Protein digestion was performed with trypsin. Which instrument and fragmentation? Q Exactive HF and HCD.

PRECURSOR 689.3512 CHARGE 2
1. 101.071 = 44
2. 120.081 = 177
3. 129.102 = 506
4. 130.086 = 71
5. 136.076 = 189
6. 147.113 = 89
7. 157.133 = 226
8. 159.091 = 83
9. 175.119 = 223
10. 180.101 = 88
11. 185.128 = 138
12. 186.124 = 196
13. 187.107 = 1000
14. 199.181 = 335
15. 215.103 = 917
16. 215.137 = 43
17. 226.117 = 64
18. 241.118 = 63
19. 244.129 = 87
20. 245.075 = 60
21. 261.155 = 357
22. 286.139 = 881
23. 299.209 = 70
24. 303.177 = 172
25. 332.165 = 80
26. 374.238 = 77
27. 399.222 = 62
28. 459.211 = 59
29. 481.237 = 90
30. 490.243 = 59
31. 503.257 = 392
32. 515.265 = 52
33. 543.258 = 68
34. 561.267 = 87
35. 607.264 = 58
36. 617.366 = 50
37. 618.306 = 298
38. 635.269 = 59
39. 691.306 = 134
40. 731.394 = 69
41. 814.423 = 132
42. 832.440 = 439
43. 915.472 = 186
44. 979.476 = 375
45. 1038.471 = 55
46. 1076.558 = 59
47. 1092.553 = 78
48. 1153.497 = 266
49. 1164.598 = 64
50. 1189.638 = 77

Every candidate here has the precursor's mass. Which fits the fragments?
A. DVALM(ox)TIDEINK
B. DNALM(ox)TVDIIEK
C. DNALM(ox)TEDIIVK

A
Matched fragment ions of the b and y series: 12 for A, 1 for B and 1 for C.

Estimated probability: 99%
Peak annotations:
mz,ion
129.102,y1-H2O
130.086,y1-NH3
147.113,y1
157.133,internal AL-CO
185.128,internal AL
187.107,a2
215.103,b2
215.137,internal TI
244.129,y2-NH3
245.075,internal DE
261.155,y2
286.139,b3
332.165,internal ALM(ox)
374.238,y3
399.222,b4
459.211,internal TIDE
481.237,y8-H2O^2
490.243,y8^2
618.306,y5
731.394,y6
814.423,y7-H2O
832.440,y7
915.472,y8-CH4SO
979.476,y8
1092.553,y9